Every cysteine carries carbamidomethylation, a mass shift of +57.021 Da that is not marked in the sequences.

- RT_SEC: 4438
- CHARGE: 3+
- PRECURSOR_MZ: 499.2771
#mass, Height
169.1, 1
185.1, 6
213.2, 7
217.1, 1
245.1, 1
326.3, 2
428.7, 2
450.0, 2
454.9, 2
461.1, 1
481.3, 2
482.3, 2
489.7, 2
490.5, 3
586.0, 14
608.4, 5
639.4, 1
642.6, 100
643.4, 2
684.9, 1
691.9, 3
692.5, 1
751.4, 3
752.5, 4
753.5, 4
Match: LVLYVPTYREDK, probability 0.99
PTMs: none
Molecular formula: C70H110N16O20
Calculated mass: 1494.8082 Da
Intensity explained: 77%
From protein: Teichoic acid biosynthesis protein B (tagB, A0A0H3K6K9)
Taxon: Staphylococcus aureus
Precursor neutral mass: 1494.809 Da
Explained peaks:
mz,ion
586.0,y9^2+
642.6,y10^2+
428.7,y10^3+
691.9,y11^2+
213.2,b2
185.1,a2

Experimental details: The specimen is from Staphylococcus aureus subsp. aureus str. Newman. Recorded for this sample: strain: Newman; material: cells; medium: chemically defined medium without methionine; treatment: methionine addition after methionine deprivation; dose: 10 mM methionine; time: 240 min after methionine addition; method: Orbitrap Elite, label-free. The protein sample was treated with trypsin for digestion. Fragmented using CID. Fragment masses are of low resolution, good to about 0.5 m/z.